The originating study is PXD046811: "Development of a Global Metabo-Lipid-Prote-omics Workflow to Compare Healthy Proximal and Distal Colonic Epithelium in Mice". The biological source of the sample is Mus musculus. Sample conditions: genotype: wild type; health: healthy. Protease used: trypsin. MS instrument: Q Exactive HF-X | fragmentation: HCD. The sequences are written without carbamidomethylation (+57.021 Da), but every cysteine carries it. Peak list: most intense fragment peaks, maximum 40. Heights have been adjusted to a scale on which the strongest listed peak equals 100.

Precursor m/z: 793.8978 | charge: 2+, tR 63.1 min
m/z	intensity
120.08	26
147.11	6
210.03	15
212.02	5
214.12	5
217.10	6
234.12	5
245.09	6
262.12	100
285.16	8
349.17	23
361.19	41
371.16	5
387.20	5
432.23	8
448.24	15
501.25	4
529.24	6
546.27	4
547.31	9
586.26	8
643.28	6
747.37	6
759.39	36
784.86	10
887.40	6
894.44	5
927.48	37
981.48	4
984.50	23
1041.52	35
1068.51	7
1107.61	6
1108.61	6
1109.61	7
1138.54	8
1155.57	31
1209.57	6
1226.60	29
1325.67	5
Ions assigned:
147.11: y1+
349.17: y3+
448.24: y4+
547.31: y5+
759.39: y7+
927.48: y9+
984.50: y10+
1041.52: y11+
1155.57: y12+
1226.60: y13+
262.12: b2+
361.19: b3+
432.23: b4+
546.27: b5+
1138.54: y12-NH3+
1209.57: y13-NH3+
245.09: b2-NH3+
529.24: b5-NH3+
586.26: b6-NH3+
643.28: b7-NH3+
234.12: a2+
214.12: int(NV)
285.16: int(NVA)
120.08: immonium F
Likeliest peptide: FNVANGGPAPDVVSDK (99%)
Elemental formula: C69H107N19O24; Monoisotopic mass: 1585.7736 Da; Precursor mass error: +4.7 ppm; Matched intensity: 82%; Bonds covered: 11 of 15; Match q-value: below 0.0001; Protein's organism: Mus musculus; Order not shown by the fragments: F1-N2, P8-A9, P10-D11, S14-D15